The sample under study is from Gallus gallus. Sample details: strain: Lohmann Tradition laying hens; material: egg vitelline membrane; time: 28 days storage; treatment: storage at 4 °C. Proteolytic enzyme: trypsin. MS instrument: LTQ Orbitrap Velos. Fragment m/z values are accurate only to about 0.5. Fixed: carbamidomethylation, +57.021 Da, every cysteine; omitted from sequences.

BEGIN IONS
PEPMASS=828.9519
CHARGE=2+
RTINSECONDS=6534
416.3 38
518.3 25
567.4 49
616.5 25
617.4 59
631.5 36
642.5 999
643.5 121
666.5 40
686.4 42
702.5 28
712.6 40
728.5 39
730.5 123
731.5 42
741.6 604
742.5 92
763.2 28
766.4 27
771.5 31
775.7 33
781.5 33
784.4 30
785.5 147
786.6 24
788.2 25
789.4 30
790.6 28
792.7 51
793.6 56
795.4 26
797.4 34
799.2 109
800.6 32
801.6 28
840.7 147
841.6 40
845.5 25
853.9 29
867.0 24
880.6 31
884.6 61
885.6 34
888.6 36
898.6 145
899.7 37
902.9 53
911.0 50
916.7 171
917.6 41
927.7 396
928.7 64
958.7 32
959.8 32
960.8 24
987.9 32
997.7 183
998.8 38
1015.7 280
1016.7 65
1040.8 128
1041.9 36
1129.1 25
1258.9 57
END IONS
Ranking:
1) VADLW(+31.99)LSVVPEAGLR - fairly high, 90%
Calculated mass: 1655.8883 Da
Mass error: +0.6 ppm
Matched intensity: 73%
From protein: Protein TENP (TENP, A0A146J2Y1)
Observed mass: 1655.889 Da
Peak annotations: y4 at 416.3; b5 at 617.4; y6 at 642.5; y6 M+1 at 643.5; a6 at 702.5; b6-H2O at 712.6; b6 at 730.5; b6 M+1 at 731.5; y7 at 741.6; y7 M+1 at 742.5; y8 at 840.7; y8 M+1 at 841.6; a8 at 888.6; b8-H2O at 898.6; b8-H2O M+1 at 899.7; b8 at 916.7; b8 M+1 at 917.6; y9 at 927.7; y9 M+1 at 928.7; b9-H2O at 997.7; b9-H2O M+1 at 998.8; b9 at 1015.7; b9 M+1 at 1016.7; y10 at 1040.8; y10 M+1 at 1041.9; y11 at 1258.9